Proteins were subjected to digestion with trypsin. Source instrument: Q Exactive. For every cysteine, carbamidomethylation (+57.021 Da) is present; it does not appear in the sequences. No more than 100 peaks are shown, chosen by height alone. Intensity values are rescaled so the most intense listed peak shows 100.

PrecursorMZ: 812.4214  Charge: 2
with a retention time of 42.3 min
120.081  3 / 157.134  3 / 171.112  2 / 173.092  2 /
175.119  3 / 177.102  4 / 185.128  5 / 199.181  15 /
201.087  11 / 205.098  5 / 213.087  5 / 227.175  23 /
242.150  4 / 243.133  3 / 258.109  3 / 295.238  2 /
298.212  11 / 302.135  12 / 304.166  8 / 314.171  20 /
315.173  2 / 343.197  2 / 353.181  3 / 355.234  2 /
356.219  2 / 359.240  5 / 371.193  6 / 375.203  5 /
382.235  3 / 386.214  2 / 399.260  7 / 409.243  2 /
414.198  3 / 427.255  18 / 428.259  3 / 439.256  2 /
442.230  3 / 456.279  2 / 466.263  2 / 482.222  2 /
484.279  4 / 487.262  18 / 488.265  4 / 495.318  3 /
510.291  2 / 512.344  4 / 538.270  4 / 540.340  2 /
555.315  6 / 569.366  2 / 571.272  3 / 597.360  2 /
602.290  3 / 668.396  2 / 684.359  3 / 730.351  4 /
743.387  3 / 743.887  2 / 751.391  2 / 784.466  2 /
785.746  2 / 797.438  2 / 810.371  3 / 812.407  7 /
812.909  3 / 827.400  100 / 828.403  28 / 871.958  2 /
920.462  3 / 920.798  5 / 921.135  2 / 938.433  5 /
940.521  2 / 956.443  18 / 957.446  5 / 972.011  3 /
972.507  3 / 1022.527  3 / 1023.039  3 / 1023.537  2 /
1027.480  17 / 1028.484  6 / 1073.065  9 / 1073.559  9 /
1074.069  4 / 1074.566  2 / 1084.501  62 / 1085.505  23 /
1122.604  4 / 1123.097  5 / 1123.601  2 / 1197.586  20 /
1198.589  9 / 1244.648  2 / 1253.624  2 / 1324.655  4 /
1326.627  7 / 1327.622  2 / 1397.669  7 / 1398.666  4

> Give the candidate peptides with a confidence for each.
1. LLAELGAEPGADTGGPR [almost certain]

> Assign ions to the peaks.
{"175.119": "y1 +R", "386.214": "y4 +GGP", "487.262": "y5 +T", "602.290": "y6 +D", "730.351": "y8 +GA", "827.400": "y9 +P", "956.443": "y10 +E", "1027.480": "y11 +A", "1084.501": "y12 +G", "1197.586": "y13 +L", "1326.627": "y14 +E", "1397.669": "y15 +A", "227.175": "b2 +LL", "298.212": "b3 +A", "427.255": "b4 +E", "540.340": "b5 +L", "597.360": "b6 +G", "668.396": "b7 +A", "797.438": "b8 +E", "810.371": "y9-NH3", "938.433": "y10-H2O", "409.243": "b4-H2O", "199.181": "a2", "399.260": "a4", "512.344": "a5", "569.366": "a6", "157.134": "internal LA-CO", "171.112": "internal LG", "173.092": "internal AE-CO", "185.128": "internal LA", "201.087": "internal AE", "242.150": "internal LGA", "243.133": "internal EL", "258.109": "internal GAE", "314.171": "internal LAE", "371.193": "internal AELG", "315.173": "internal LAE iso1", "428.259": "b4 iso1", "488.265": "y5 iso1", "828.403": "y9 iso1", "957.446": "y10 iso1", "1028.484": "y11 iso1", "1085.505": "y12 iso1", "1198.589": "y13 iso1", "1327.622": "y14 iso1", "1398.666": "y15 iso1"}
Probably mixed in: HWSQVLTGTTAAAPDA, 2+, precursor 813.40. Ions: y3 302.135, b6 751.391, b12 1253.624, b13 1324.655